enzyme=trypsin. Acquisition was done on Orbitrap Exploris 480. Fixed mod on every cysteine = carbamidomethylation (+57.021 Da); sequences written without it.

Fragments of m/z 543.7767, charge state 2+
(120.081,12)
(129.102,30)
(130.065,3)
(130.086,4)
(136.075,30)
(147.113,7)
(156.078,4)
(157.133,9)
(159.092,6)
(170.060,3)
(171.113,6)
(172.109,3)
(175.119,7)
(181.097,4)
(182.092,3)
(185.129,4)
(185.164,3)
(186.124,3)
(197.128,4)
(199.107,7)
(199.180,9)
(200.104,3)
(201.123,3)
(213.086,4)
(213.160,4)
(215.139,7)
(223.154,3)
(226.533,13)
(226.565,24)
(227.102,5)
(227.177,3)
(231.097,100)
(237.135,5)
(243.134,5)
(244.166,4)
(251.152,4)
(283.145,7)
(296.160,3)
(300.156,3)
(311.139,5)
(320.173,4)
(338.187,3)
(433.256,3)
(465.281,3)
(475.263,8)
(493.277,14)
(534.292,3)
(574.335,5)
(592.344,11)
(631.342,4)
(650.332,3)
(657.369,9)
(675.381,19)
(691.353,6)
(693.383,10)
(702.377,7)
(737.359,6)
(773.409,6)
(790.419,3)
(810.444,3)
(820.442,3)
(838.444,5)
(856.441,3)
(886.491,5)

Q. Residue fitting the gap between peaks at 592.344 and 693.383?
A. Subtraction gives 101.039, which matches the residue mass of threonine (T) (101.048).

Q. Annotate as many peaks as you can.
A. y2 = 231.097 | b2 = 243.134 | b4 = 493.277 | b5 = 592.344 | b6 = 693.383 | b7 = 856.441 | y2-H2O = 213.086 | b4-H2O = 475.263 | b5-H2O = 574.335 | b6-H2O = 675.381 | b7-H2O = 838.444 | a2 = 215.139 | a4 = 465.281 | II-CO internal = 199.180 | VT internal = 201.123 | IH-CO internal = 223.154 | II internal = 227.177 | HV internal = 237.135 | IH internal = 251.152 | immonium Y = 136.075

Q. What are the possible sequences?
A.
1. EIIHVTYPD (almost certain)

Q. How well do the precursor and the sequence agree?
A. The calculated m/z equals 543.7769; accordingly, the error equals -0.4 ppm.

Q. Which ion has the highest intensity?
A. m/z 231.097 represents y2, namely the last 2 residues (PD), charge 1+.

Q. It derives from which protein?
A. DUF3798 domain-containing protein (Ferpe_1690, H9UE05), residues 52 to 60.

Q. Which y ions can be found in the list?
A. y2.